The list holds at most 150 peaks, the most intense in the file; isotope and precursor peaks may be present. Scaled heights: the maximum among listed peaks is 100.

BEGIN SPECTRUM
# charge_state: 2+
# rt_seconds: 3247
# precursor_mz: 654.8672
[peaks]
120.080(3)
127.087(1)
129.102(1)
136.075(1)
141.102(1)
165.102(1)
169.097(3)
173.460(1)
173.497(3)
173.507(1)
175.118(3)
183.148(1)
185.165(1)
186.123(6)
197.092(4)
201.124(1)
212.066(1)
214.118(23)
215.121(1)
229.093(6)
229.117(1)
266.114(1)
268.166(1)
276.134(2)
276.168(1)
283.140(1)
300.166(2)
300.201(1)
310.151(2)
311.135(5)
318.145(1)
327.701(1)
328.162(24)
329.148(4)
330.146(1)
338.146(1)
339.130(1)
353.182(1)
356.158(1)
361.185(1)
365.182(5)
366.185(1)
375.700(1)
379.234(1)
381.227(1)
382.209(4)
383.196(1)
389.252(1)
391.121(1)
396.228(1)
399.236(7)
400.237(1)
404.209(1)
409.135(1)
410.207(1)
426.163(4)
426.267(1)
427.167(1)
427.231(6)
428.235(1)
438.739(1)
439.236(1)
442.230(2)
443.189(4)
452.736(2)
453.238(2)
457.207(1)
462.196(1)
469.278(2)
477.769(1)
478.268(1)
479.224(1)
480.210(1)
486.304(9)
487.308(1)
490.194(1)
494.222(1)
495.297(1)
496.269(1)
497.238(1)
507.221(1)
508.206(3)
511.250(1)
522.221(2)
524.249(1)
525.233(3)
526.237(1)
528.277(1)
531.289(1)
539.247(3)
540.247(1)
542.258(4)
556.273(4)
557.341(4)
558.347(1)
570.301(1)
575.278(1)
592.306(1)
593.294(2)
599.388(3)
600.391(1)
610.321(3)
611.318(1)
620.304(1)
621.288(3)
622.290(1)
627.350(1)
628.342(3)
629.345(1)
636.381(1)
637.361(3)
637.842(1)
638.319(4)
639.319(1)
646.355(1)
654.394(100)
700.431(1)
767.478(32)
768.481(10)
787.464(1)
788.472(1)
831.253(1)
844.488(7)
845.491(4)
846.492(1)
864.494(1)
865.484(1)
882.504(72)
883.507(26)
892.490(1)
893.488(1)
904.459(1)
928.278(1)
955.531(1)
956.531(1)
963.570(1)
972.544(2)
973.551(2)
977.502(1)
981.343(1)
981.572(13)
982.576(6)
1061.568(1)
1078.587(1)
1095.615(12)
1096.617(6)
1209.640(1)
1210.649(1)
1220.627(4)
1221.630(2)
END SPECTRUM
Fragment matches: 141.102 = int PA-CO, 169.097 = int PA, 175.118 = y1, 186.123 = a2, 197.092 = b2-NH3, 201.124 = int DL-CO, 214.118 = b2, 215.121 = b2 isotope, 229.093 = int NN, 229.117 = int DL, 276.168 = y2, 300.166 = a3, 310.151 = b3-H2O, 311.135 = b3-NH3, 327.701 = y6++, 328.162 = b3, 329.148 = int NVD, 379.234 = int LPAP, 389.252 = y3, 399.236 = a4, 400.237 = a4 isotope, 410.207 = b4-NH3, 427.231 = b4, 428.235 = b4 isotope, 442.230 = int NVDL, 443.189 = int NNVD, 469.278 = y4-NH3, 486.304 = y4, 487.308 = y4 isotope, 524.249 = b5-H2O, 525.233 = b5-NH3, 526.237 = b5-NH3 isotope, 542.258 = b5, 557.341 = y5, 558.347 = y5 isotope, 636.381 = y6-H2O, 637.361 = y6-NH3, 638.319 = b6-NH3, 639.319 = b6-NH3 isotope, 646.355 = precursor-NH3++, 767.478 = y7, 768.481 = y7 isotope, 864.494 = y8-H2O, 865.484 = y8-NH3, 882.504 = y8, 883.507 = y8 isotope, 963.570 = y9-H2O, 981.572 = y9, 982.576 = y9 isotope, 1078.587 = y10-NH3, 1095.615 = y10, 1096.617 = y10 isotope
Possible identities:
  VNNVDLPAPITR | 0.99
Mods: none
Elemental formula: C57H97N17O18
Order not shown by the fragments: V1-N2
Probably mixed in: STFQGSTPLTIR, charge 2, m/z 654.35; its peaks: 599.388 = y5, 700.431 = y6, 787.464 = y7, 844.488 = y8, 972.544 = y9

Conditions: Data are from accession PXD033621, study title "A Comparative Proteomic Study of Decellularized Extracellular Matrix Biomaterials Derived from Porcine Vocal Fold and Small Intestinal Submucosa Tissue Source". The biological material was derived from Sus scrofa. Recorded for this sample: material: vocal fold; treatment: native (not decellularized). The peptides come from proteins digested with trypsin. Note that the instrument was Orbitrap Fusion.